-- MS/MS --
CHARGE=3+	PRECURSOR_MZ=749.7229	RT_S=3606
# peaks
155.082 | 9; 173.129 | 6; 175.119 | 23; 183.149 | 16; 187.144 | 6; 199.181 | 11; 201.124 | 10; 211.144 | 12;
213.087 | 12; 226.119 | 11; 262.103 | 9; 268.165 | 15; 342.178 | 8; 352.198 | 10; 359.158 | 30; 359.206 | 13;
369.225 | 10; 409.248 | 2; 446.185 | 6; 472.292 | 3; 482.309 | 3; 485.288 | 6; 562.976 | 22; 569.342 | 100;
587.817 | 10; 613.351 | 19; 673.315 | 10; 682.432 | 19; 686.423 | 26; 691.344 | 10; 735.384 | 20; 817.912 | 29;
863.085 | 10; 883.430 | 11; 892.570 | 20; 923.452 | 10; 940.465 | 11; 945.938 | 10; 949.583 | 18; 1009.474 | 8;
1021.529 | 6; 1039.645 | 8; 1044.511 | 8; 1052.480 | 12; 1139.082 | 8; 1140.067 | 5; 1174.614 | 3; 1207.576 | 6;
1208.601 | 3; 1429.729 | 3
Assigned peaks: 817.912 is b_14++; 175.119 is y_1; 613.351 is y_5; 883.430 is b_15++; 352.198 is y_3-NH3; 369.225 is y_3; 1021.529 is y_17-NH3++; 482.309 is y_4
Interpretation: TSSAVDRQREYLLDMIPPR (confidence 0.60)
Observed mass: 2246.147 Da

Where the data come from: Source species: Mus musculus. Proteins were cut into peptides with trypsin. Acquisition details: instrument Q Exactive HF-X, fragmentation HCD.